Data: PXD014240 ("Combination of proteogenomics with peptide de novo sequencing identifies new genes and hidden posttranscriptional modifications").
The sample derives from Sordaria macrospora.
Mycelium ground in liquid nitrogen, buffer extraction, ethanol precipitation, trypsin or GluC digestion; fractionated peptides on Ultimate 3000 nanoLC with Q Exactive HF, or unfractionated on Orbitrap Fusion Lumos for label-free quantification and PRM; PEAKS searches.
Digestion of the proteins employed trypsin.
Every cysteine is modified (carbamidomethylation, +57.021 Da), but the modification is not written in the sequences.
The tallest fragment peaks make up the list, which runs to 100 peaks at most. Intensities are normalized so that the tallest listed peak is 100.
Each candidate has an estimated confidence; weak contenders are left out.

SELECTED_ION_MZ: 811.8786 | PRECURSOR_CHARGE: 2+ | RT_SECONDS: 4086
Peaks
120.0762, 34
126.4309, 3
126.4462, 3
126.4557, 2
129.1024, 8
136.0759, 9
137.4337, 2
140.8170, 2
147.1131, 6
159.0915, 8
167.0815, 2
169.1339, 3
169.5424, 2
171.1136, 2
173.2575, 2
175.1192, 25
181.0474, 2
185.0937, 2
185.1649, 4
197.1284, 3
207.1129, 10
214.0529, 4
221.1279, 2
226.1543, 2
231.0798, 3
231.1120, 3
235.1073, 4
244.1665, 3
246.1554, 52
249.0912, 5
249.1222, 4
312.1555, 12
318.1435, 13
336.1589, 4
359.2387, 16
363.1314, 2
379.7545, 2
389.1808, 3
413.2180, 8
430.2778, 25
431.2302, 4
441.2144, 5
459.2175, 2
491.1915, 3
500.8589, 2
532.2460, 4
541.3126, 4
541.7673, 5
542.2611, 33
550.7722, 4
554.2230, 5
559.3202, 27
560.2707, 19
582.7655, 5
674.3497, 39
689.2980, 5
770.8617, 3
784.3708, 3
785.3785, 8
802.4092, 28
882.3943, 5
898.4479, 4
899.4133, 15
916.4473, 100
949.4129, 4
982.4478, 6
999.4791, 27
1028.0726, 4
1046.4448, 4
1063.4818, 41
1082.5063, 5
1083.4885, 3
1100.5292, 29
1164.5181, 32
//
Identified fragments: 175.1192 y(1) +R | 246.1554 y(2) +A | 359.2387 y(3) +I | 430.2778 y(4) +A | 559.3202 y(5) +E | 674.3497 y(6) +D | 802.4092 y(7) +Q | 916.4473 y(8) +N | 1063.4818 y(9) +M[Oxidation] | 532.2460 y(9)++ | 1164.5181 y(10) +T | 582.7655 y(10)++ | 312.1555 b(3) +[Gln->pyro-Glu]-QLS | 459.2175 b(4) +F | 560.2707 b(5) +T | 949.4129 b(8) +M[Oxidation]NQ | 541.3126 y(5)-H2O | 785.3785 y(7)-NH3 | 898.4479 y(8)-H2O | 899.4133 y(8)-NH3 | 999.4791 y(9)-CH4SO | 1100.5292 y(10)-CH4SO | 550.7722 y(10)-CH4SO++ | 207.1129 b(2)-H2O | 441.2144 b(4)-H2O | 542.2611 b(5)-H2O | 689.2980 b(6)-H2O | 197.1284 a(2) | 431.2302 a(4) | 221.1279 internal FT-CO | 231.0798 internal TM[Oxidation]-H2O | 231.1120 internal FT-H2O | 235.1073 internal SF | 249.0912 internal TM[Oxidation] | 249.1222 internal FT | 363.1314 internal TM[Oxidation]N | 491.1915 internal TM[Oxidation]NQ
Candidate sequences:
  [Gln->pyro-Glu]-QLSFTM[Oxidation]NQDEAIAR | confident
Calculated mass: 1621.7406 Da; Precursor error: +1.2 ppm; Cleavages seen: 11 of 13; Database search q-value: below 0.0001; From protein: Heat shock protein Hsp88 (SMACR_01721, A0A8S8ZYJ1); Protein's organism: Sordaria macrospora; Order not shown by the fragments: Q1-S3